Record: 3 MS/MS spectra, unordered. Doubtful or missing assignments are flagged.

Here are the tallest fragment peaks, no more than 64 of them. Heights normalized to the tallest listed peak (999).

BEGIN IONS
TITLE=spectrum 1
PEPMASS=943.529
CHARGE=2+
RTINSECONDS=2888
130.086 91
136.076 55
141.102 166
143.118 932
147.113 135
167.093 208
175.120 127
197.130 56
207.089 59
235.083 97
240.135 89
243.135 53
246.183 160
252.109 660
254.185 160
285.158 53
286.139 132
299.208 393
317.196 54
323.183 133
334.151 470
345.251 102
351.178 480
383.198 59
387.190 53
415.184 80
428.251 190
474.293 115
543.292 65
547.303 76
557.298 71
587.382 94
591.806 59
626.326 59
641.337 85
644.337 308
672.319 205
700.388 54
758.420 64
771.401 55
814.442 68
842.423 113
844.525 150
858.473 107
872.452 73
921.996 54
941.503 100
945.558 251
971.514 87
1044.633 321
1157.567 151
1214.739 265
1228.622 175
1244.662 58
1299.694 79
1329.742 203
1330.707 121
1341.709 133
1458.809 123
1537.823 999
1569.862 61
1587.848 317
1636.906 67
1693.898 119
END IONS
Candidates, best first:
* [Carbamidomethyl]-IKEEDGIVTGTVIEVVK	0.80
* IK[Carbamidomethyl]EEDGIVTGTVIEVVK	0.05
The doubt is over which residue is modified.
Neutral mass: 1885.043 Da
Fragment annotation for the first candidate: 130.086 y1-NH3 | 143.118 a1 | 147.113 y1 | 243.135 internal IE | 246.183 y2 | 286.139 internal DGI | 299.208 b2 | 345.251 y3 | 387.190 internal KEE | 415.184 internal EDGI | 428.251 b3 | 474.293 y4 | 557.298 b4 | 587.382 y5 | 591.806 b11-H2O(2+) | 641.337 b12-H2O(2+) | 672.319 b5 | 771.401 b14(2+) | 842.423 b7 | 844.525 y8 | 858.473 y16(2+) | 941.503 b8 | 945.558 y9 | 1044.633 y10 | 1214.739 y12 | 1299.694 b12 | 1329.742 y13 | 1458.809 y14 | 1569.862 y15-H2O | 1587.848 y15

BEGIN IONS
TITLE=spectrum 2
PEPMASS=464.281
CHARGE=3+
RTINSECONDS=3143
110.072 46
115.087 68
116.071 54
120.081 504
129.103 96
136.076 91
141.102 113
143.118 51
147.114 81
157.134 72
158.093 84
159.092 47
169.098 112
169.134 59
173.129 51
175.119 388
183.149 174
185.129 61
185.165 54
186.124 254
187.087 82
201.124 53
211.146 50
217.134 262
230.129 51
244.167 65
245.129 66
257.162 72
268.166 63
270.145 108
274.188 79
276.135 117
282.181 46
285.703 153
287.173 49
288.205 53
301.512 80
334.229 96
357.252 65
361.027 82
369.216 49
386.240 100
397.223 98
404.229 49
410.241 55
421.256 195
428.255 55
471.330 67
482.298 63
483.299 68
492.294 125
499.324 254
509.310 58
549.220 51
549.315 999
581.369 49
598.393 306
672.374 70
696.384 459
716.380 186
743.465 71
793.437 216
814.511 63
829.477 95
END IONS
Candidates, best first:
* VTK[Carbamidomethyl]LVPFGAFVR	0.45
* [Carbamidomethyl]-VTKLVPFGAFVR	0.40
The doubt is over which residue is modified.
Neutral mass: 1389.821 Da
Fragment annotation for the first candidate: 120.081 imm F | 158.093 y1-NH3 | 173.129 a2 | 175.119 y1 | 201.124 b2 | 217.134 internal PF-CO | 245.129 internal PF | 257.162 y2-NH3 | 274.188 y2 | 276.135 internal FGA | 287.173 internal TK[Carbamidomethyl] | 369.216 b3-NH3 | 386.240 b3 | 397.223 y7(2+) | 404.229 y3-NH3 | 421.256 y3 | 471.330 a4 | 482.298 b4-NH3 | 492.294 y4 | 499.324 b4 | 549.315 y5 | 581.369 b5-NH3 | 598.393 b5 | 696.384 y6 | 793.437 y7

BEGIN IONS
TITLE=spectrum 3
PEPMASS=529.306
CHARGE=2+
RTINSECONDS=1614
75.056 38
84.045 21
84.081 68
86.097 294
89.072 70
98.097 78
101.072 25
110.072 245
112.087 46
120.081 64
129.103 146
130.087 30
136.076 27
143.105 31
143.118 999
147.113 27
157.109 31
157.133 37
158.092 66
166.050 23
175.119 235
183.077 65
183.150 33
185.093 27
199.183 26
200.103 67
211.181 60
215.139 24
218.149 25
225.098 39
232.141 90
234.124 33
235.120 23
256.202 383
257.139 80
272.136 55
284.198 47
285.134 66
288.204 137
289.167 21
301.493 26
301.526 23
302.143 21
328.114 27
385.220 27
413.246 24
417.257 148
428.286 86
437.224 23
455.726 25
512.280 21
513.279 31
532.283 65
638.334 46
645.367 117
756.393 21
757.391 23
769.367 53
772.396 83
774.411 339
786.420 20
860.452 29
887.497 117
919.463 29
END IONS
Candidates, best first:
* [Carbamidomethyl]-IIELDKNR	0.85
Bond coverage: 7 of 7; Neutral mass: 1056.597 Da; Residues the ladder does not order: none
Fragment annotation: 84.045 imm E-H2O | 84.081 imm K-NH3 | 86.097 imm L/I | 112.087 imm R-NH3 | 143.118 a1 | 157.109 y1-H2O | 158.092 y1-NH3 | 175.119 y1 | 256.202 a2 | 272.136 y2-NH3 | 284.198 b2 | 289.167 y2 | 385.220 b6(2+) | 413.246 b3 | 417.257 y3 | 532.283 y4 | 645.367 y5 | 756.393 y6-H2O | 757.391 y6-NH3 | 774.411 y6 | 887.497 y7

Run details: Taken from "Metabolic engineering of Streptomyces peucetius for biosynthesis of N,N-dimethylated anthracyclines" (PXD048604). Source species: Streptomyces peucetius subsp. caesius. The sample was digested using trypsin. MS2 spectra: HCD, acquired on Q Exactive HF.